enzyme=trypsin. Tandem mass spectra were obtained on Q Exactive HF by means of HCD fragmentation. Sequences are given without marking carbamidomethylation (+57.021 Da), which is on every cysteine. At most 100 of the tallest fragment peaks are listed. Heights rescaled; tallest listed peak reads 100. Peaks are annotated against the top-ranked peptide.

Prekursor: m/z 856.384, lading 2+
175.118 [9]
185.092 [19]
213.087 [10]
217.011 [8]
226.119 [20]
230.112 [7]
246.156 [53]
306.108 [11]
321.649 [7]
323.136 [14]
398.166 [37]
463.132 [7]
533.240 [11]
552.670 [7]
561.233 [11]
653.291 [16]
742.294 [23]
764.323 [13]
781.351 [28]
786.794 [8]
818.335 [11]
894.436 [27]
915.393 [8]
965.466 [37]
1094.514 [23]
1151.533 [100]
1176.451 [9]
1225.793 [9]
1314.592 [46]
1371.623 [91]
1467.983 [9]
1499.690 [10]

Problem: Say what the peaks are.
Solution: y1 (175.118), y2 (246.156), y5 (653.291), y6 (781.351), y7 (894.436), y8 (965.466), y9 (1094.514), y10 (1151.533), y11 (1314.592), y12 (1371.623), y13 (1499.690), b2 (213.087), b4 (398.166), b5 (561.233), b8 (818.335), y6-NH3 (764.323), b3-H2O (323.136), a2 (185.092), a5 (533.240), internal PQ (226.119)

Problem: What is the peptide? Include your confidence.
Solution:
1. DPQGYGEALQEYDAR | 0.99

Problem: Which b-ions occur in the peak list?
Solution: b2, b4, b5 and b8.

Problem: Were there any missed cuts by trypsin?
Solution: It has none.

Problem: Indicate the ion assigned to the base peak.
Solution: That peak, m/z 1151.533, is y10: the last 10 residues (GEALQEYDAR), charge 1+.